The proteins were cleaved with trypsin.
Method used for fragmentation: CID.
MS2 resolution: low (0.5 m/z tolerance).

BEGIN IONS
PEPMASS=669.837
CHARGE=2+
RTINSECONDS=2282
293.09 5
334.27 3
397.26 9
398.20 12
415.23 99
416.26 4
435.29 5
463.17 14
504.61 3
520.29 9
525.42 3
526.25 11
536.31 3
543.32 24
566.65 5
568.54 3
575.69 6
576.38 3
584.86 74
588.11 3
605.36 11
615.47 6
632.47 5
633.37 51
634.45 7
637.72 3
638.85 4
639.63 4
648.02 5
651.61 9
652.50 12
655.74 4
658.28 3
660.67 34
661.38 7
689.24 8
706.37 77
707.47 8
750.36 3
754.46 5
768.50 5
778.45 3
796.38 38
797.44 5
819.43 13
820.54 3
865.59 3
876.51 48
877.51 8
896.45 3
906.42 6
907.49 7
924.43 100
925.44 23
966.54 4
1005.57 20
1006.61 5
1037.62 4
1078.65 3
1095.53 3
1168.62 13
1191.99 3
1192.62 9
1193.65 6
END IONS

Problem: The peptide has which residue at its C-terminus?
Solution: Lysine, symbol K.

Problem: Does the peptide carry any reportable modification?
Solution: No, there is none to report.

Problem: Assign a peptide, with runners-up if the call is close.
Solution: AVYEGIYQPGNK
Confidence in the match: 99%

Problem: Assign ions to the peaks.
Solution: {"334.27": "b3", "397.26": "y4-H2O", "398.20": "y4-NH3", "415.23": "y4", "416.26": "y4 M+1", "435.29": "a4", "463.17": "b4", "520.29": "b5", "526.25": "y5-NH3", "543.32": "y5", "584.86": "y10++", "605.36": "a6", "615.47": "b6-H2O", "633.37": "b6", "660.67": "precursor-H2O++", "706.37": "y6", "707.47": "y6 M+1", "778.45": "b7-H2O", "796.38": "b7", "797.44": "b7 M+1", "819.43": "y7", "820.54": "y7 M+1", "876.51": "y8", "877.51": "y8 M+1", "896.45": "a8", "906.42": "b8-H2O", "907.49": "b8-NH3", "924.43": "b8", "925.44": "b8 M+1", "1005.57": "y9", "1006.61": "y9 M+1", "1078.65": "b10", "1168.62": "y10", "1192.62": "b11", "1193.65": "b11 M+1"}

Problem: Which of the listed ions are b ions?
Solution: b3, b4, b5, b6, b7, b8, b10 and b11.

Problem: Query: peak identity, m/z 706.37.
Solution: m/z: 706.37 | Ion: y6 | Description: the last 6 residues (YQPGNK), charge 1+

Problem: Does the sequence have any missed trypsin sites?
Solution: It has none.